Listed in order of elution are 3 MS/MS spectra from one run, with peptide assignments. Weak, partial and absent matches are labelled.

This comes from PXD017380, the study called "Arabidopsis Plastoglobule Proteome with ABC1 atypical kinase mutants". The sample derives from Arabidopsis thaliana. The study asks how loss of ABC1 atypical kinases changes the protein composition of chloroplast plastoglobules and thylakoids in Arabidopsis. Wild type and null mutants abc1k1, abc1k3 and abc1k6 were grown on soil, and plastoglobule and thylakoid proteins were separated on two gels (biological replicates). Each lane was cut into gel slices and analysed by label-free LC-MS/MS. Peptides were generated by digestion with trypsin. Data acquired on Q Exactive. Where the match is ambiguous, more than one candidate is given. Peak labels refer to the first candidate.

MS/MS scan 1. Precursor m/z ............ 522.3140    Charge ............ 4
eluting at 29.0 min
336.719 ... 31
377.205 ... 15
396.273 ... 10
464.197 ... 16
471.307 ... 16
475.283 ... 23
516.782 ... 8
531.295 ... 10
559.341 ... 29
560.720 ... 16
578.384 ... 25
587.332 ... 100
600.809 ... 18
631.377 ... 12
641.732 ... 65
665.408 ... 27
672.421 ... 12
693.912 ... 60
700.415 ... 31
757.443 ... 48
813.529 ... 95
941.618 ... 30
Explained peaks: 475.283 = y5 | 813.529 = y8 +PKL | 941.618 = y9 +K | 471.307 = y9²⁺ | 578.384 = y11²⁺ +TI | 665.408 = y12²⁺ +C(+71.04) | 693.912 = y13²⁺ +G | 641.732 = y18³⁺ | 587.332 = b5 | 700.415 = b6 +L | 757.443 = b7 +G | 559.341 = a5 | 672.421 = a6
Putative peptide: YGRPLLGC(+71.04)TIKPKLGLSAK, probability 40%

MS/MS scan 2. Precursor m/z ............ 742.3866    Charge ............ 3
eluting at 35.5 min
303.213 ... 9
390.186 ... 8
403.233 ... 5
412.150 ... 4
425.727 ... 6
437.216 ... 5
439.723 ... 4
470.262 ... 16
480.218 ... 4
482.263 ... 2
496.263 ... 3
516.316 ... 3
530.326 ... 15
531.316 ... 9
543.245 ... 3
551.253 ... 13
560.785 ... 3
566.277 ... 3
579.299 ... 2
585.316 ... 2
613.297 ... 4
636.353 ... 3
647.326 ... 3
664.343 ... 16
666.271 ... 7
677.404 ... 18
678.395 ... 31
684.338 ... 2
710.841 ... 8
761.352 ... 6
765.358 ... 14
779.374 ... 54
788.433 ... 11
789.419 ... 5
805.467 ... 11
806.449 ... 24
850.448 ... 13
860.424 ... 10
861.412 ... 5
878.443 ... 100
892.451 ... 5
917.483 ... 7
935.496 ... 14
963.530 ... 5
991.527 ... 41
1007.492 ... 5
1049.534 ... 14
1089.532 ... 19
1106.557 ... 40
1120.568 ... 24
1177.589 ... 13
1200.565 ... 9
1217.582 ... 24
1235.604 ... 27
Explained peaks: none
Putative peptide: unassigned

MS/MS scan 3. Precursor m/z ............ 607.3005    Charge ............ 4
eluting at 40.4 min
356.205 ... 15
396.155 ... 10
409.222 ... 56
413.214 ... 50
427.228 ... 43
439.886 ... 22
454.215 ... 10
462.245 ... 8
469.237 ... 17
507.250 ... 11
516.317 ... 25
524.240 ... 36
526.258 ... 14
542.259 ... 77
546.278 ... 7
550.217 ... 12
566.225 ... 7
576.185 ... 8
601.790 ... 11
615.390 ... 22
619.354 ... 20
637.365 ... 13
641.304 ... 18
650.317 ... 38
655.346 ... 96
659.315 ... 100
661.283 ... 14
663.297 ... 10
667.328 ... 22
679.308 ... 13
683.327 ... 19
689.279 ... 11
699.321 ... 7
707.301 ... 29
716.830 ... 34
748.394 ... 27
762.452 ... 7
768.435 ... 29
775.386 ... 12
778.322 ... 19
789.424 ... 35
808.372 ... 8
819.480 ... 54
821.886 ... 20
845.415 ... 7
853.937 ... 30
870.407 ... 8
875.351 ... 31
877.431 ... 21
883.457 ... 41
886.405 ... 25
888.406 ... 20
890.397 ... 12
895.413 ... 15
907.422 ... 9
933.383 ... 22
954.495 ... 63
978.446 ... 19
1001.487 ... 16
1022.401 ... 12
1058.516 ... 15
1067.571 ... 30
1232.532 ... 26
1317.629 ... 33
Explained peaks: 413.214 = y3 +HEK | 542.259 = y4 +E | 655.346 = y5 +I | 768.435 = y6 +I | 907.422 = y7 +D(+23.96) | 454.215 = y7²⁺ | 978.446 = y8 +A | 546.278 = y9²⁺ +I | 1317.629 = y11 +PE | 659.315 = y11²⁺ | 439.886 = y11³⁺ | 716.830 = y12²⁺ +D | 895.413 = y15²⁺ +EEV | 667.328 = y17³⁺ +PL | 427.228 = b4 | 637.365 = b6 +PL | 524.240 = y4-H2O | 890.397 = y7-NH3 | 601.790 = y10-H2O²⁺ | 650.317 = y11-H2O²⁺ | 821.886 = y14-H2O²⁺ | 886.405 = y15-H2O²⁺ | 409.222 = b4-H2O | 507.250 = b5-NH3 | 619.354 = b6-H2O | 748.394 = b7-H2O | 877.431 = b8-H2O | 396.155 = EHE internal | 663.297 = PEIAD(+23.96)I internal | 683.327 = PLEEVD internal
Putative peptide: QLNAPLEEVDPEIADIIEHEK and an aluminium ion in place of three protons (+23.958 Da), position not fixed by the fragments, probability 90%